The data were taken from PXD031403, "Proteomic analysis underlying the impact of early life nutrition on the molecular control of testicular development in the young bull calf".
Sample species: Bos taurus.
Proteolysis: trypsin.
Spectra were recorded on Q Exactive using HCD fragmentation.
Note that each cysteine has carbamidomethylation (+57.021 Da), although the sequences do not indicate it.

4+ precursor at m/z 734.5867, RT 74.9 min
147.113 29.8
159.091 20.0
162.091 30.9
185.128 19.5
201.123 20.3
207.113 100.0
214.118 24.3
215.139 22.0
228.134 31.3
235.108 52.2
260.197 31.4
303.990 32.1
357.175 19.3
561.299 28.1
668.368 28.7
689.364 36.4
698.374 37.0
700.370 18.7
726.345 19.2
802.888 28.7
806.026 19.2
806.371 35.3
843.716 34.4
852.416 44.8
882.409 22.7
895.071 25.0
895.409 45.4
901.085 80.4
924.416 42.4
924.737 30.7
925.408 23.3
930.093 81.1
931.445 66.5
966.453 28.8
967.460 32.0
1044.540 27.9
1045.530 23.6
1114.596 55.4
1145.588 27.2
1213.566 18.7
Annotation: y1 +K at 147.113, y2 +I at 260.197, y8 at 931.445, y9 +L at 1044.540, y10 +T at 1145.588, y12^2+ +LH at 698.374, b2 +FS at 235.108, b24^3+ at 930.093, y12-H2O^2+ at 689.364, a2 at 207.113
Possible identities:
* FSGDLDDQTCREDLHTLFSNHGEIK at M+1 (confidence 50%)
* FSGDLDDQ[+0.9840]TCREDLHTLFSNHGEIK (confidence 25%)
* FSGDLDDQTCR[+0.9840]EDLHTLFSNHGEIK (confidence 10%)
* something unlisted (confidence 15%)
Observed mass: 2934.318 Da (M+1 peak)